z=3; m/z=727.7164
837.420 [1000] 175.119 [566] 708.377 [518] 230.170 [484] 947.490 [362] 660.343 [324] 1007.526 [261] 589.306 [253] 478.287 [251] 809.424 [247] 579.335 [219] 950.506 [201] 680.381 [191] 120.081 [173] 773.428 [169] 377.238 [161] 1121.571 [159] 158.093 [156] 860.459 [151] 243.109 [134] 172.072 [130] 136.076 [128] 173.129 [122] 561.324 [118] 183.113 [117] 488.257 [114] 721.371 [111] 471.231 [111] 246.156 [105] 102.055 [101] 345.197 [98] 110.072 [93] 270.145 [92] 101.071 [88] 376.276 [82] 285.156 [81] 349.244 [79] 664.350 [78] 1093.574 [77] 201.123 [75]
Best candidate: [+229.1629]-FTTEELGNLSSLATNQAR (99%)
Modified residues: a TMT 6/10/11-plex tag on the N-terminus
Elemental formula: C90[13C]4H154N25[15N]O33
Calculated monoisotopic mass: 2180.1276 Da
Precursor error: -0.1 ppm
Backbone bonds with an ion: 16 of 17
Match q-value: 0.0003
Measured neutral mass: 2180.127 Da
Peak labels:
* 175.119 = y1
* 246.156 = y2
* 488.257 = y4
* 589.306 = y5
* 660.343 = y6
* 773.428 = y7
* 860.459 = y8
* 947.490 = y9
* 377.238 = b1
* 478.287 = b2
* 579.335 = b3
* 708.377 = b4
* 837.420 = b5
* 950.506 = b6
* 1007.526 = b7
* 1121.571 = b8
* 158.093 = y1-NH3
* 471.231 = y4-NH3
* 664.350 = y13-NH3++
* 561.324 = b3-H2O
* 349.244 = a1
* 680.381 = a4
* 809.424 = a5
* 1093.574 = a8
* 172.072 = int(GN)
* 173.129 = int(LS-CO)
* 183.113 = int(LS-H2O)
* 201.123 = int(LS)
* 243.109 = int(NQ)
* 285.156 = int(LGN)
* 101.071 = imm Q
* 102.055 = imm E
* 120.081 = imm F
* 230.170 = whole tag

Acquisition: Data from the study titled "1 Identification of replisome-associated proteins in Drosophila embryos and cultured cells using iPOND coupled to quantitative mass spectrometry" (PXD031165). The sample was sourced from Drosophila melanogaster. The sample: material: whole embryos; time: 3-5 h after egg laying (post-MZT); extract: iPOND streptavidin pull-down of EdU-labelled nascent chromatin; multiplexed conditions: EdU pulse and thymidine chase replicates. Digestion protease: trypsin. The peptide ions were fragmented by HCD.